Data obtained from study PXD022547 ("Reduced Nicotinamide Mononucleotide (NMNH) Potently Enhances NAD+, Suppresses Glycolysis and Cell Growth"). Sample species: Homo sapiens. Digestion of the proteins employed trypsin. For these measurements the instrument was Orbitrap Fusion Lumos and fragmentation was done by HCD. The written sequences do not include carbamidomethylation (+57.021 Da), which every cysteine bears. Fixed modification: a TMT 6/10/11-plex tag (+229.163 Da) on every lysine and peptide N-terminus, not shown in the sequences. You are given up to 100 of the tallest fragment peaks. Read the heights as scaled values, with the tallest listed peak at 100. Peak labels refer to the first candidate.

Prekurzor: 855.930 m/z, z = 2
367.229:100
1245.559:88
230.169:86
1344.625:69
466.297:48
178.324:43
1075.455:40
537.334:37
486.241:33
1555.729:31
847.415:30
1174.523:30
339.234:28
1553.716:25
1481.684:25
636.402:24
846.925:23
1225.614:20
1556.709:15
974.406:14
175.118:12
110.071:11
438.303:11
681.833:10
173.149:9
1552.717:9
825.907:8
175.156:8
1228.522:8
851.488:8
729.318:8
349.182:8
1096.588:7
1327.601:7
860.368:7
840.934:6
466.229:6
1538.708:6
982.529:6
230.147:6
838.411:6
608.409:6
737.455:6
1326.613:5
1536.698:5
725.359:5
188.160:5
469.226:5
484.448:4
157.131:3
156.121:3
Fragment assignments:
175.12: y1
349.18: y3
486.24: y4
729.32: y6
860.37: y7
974.41: y8
1075.46: y9
1174.52: y10
1245.56: y11
1344.63: y12
367.23: b1
466.30: b2
537.33: b3
636.40: b4
737.46: b5
851.49: b6
982.53: b7
1096.59: b8
1225.61: b9
681.83: b10(2+)
725.36: b11(2+)
1228.52: y11-17
1326.61: y12-18
1327.60: y12-17
339.23: a1
438.30: a2
608.41: a4
846.93: parent-18(2+)
847.42: parent-17(2+)
110.07: imm H
230.17: cleaved tag
Candidate sequences: {"HVAVTNMNEHSSR": 0.99}
Modified residues: only the fixed ones
Elemental formula: C67[13C]4H116N23[15N]O23S
Calculated mass: 1709.8470 Da
Matched intensity: 77%
Backbone bonds with an ion: 12 of 12
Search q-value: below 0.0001
Measured neutral mass: 1709.845 Da
Stretches of unproven order: none